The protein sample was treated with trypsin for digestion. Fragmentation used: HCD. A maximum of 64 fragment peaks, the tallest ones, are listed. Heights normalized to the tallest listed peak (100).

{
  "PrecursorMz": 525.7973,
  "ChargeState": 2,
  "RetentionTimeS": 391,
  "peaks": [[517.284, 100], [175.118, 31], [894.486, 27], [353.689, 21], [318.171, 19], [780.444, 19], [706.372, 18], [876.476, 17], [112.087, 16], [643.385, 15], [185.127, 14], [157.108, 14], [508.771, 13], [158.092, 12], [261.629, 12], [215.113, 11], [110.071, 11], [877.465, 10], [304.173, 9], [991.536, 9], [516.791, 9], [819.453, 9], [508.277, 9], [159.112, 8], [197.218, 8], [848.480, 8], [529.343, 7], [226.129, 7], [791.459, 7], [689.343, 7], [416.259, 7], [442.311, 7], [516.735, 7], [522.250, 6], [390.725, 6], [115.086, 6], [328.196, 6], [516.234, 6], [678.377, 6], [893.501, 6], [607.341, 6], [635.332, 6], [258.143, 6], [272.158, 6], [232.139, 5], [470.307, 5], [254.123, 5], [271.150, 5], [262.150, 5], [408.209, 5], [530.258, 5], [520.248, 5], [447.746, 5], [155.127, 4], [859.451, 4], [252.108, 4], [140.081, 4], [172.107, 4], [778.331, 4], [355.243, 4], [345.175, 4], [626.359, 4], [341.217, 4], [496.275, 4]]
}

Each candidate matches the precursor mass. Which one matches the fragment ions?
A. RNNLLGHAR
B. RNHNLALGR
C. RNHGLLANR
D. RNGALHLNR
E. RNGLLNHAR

B

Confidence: 0.99
Ion assignments: p-NH3++ 517.28, y1 175.12, y8 894.49, b6++ 353.69, b5++ 318.17, y7 780.44, b6 706.37, b8 876.48, imm(R-NH3) 112.09, y6 643.39, int. LA 185.13, y1-H2O 157.11, y1-NH3 158.09, b4++ 261.63, y2-NH3 215.11, imm(H) 110.07, y8-NH3 877.47, p-H2O++ 516.79, b7 819.45, a8 848.48, y5 529.34, a7 791.46, b6-NH3 689.34, y4 416.26, b4 522.25, y7++ 390.73, y3-NH3 328.20, a6 678.38, a5 607.34, b5 635.33, y2 232.14, b2-NH3 254.12, b2 271.15, b3 408.21, y8++ 447.75, b8-NH3 859.45, int. NH 252.11, b6-NH3++ 345.18, y6-NH3 626.36